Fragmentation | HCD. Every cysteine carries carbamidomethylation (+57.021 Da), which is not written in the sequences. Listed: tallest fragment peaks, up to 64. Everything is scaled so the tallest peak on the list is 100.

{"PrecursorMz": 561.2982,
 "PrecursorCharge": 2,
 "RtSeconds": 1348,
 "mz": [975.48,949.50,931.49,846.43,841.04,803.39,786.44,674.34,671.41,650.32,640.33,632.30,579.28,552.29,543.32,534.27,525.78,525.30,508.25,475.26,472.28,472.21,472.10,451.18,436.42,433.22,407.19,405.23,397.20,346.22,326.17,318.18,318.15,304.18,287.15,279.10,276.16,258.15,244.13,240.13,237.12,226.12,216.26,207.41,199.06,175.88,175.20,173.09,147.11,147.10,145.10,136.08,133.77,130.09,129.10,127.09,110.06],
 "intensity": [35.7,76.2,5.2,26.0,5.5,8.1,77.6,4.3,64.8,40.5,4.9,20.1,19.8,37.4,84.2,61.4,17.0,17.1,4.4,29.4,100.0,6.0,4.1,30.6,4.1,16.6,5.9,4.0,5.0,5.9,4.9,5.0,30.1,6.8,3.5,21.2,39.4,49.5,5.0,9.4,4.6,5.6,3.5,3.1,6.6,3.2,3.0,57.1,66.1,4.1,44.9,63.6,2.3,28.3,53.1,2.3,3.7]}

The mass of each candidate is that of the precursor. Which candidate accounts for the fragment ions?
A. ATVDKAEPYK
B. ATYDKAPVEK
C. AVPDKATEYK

Choice B (ATYDKAPVEK). The number of matched b and y ions is 7 for A, 15 for B and 3 for C.

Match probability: 0.99
Labelled peaks: [(472.28, "y4"), (543.32, "y5"), (786.44, "y7"), (949.50, "y8"), (147.11, "y1"), (671.41, "y6"), (136.08, "Y immonium"), (173.09, "b2"), (129.10, "y1-H2O"), (258.15, "y2-H2O"), (145.10, "a2"), (650.32, "b6"), (276.16, "y2"), (552.29, "p-H2O^2"), (975.48, "b9"), (451.18, "b4"), (318.15, "b3-H2O"), (475.26, "y8^2"), (130.09, "y1-NH3"), (846.43, "b8"), (279.10, "YD internal"), (632.30, "b6-H2O"), (579.28, "b5"), (525.30, "y5-H2O"), (525.78, "y9^2"), (407.19, "YDK internal"), (931.49, "y8-H2O"), (244.13, "DK internal"), (326.17, "PVE internal"), (508.25, "TYDK internal")]